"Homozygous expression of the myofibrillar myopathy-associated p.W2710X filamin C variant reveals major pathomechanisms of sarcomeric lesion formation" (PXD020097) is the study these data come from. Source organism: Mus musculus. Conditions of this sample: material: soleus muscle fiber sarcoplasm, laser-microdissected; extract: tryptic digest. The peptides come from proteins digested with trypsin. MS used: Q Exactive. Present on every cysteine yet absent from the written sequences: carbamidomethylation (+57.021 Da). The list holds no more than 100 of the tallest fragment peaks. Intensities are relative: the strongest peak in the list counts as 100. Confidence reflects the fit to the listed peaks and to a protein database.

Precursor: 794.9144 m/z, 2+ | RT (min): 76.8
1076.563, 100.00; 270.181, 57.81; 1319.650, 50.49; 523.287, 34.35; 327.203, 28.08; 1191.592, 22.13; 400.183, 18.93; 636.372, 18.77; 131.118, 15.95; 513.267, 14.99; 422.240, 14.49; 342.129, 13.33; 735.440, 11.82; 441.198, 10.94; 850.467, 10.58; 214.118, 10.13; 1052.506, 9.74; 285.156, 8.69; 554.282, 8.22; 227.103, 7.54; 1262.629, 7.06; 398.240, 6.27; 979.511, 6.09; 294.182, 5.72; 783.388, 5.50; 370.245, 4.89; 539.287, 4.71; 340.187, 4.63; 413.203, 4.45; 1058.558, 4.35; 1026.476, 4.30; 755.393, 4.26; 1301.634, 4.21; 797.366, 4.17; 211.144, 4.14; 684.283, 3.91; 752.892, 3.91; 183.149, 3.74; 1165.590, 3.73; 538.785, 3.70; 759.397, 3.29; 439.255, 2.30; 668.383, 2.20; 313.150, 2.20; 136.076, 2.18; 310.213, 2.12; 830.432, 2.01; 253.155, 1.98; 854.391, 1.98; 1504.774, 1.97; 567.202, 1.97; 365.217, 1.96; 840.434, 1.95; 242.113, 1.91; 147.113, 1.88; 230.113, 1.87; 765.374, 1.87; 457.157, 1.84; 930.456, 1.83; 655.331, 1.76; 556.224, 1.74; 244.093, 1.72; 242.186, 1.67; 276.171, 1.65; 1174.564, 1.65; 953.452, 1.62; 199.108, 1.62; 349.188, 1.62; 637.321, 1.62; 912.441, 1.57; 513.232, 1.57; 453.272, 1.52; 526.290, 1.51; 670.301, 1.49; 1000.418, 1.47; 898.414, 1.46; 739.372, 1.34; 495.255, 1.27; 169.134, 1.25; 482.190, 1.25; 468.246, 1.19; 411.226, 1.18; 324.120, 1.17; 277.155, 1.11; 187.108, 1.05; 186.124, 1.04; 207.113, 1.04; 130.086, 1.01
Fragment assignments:
mz,ion
147.113,y1 +K
294.182,y2 +F
365.217,y3 +A
422.240,y4 +G
523.287,y5 +T
636.372,y6 +I
735.440,y7 +V
850.467,y8 +D
979.511,y9 +E
1076.563,y10 +P
538.785,y10 2+
1191.592,y11 +D
1262.629,y12 +A
1319.650,y13 +G
270.181,b2 +LK[Formyl]
327.203,b3 +G
398.240,b4 +A
513.267,b5 +D
854.391,b8 +PED
953.452,b9 +V
130.086,y1-NH3
276.171,y2-H2O
277.155,y2-NH3
1058.558,y10-H2O
1174.564,y11-NH3
1301.634,y13-H2O
253.155,b2-NH3
495.255,b5-H2O
242.186,a2
370.245,a4
186.124,internal K[Formyl]G-CO
199.108,internal PE-CO
214.118,internal K[Formyl]G
227.103,internal PE
230.113,internal TGA
244.093,internal GAD
285.156,internal K[Formyl]GA
324.120,internal DPE-H2O
342.129,internal DPE
400.183,internal K[Formyl]GAD
441.198,internal PEDV
457.157,internal DPED
554.282,internal PEDVI
655.331,internal PEDVIT
539.287,y10 2+ isotope
Match: LK[Formyl]GADPEDVITGAFK, 85% or anything else, 15%
Modifications: formylation on K2; Molecular formula: C71H113N17O24; Mass error: -0.1 ppm; Explained intensity: 81%; Neutral mass: 1587.814 Da; Order not shown by the fragments: L1-K2